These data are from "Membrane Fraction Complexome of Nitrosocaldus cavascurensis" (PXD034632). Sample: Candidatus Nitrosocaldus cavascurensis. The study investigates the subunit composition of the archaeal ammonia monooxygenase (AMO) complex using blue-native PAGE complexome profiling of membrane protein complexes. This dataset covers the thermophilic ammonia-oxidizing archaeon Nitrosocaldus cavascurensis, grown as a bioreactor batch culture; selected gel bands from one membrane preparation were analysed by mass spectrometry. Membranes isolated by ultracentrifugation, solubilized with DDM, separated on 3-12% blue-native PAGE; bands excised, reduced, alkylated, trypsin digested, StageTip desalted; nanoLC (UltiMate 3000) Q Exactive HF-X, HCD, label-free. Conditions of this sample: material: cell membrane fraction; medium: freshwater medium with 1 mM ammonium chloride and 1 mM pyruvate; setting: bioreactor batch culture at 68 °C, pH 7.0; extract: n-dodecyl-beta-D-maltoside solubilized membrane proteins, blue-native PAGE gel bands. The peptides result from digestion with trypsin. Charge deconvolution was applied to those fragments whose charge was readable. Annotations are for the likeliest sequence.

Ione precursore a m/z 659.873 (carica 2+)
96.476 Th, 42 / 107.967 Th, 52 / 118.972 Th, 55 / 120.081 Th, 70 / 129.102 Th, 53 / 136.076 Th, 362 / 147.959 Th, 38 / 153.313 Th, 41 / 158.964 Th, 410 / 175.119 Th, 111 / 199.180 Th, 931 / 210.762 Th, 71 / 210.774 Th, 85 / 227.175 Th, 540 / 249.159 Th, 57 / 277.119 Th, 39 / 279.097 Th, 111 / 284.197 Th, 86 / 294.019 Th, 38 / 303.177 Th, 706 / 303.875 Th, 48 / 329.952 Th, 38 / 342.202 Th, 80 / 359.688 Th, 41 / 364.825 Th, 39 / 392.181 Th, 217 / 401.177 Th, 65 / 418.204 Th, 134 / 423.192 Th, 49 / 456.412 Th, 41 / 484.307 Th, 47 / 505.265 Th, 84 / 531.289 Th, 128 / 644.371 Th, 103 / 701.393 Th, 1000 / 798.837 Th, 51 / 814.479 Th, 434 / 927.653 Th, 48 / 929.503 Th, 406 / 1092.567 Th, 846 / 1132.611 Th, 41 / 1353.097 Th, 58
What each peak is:
- 175.12: y1
- 303.18: y2
- 418.20: y3
- 531.29: y4
- 644.37: y5
- 701.39: y6
- 814.48: y7
- 929.50: y8
- 1092.57: y9
- 227.18: b2
- 505.27: b4
- 401.18: y3-NH3
- 199.18: a2
- 279.10: YD internal
- 284.20: LGL internal
- 342.20: LID internal
- 392.18: LYD internal
- 136.08: immonium Y
Best match: LLYDLGLIDQR (prob. 0.99)
Formula: C60H99N15O18
Monoisotopic mass: 1317.7293 Da
Intensity explained: 80%
Bonds covered: 9 of 10
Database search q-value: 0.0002
Precursor neutral mass: 1317.731 Da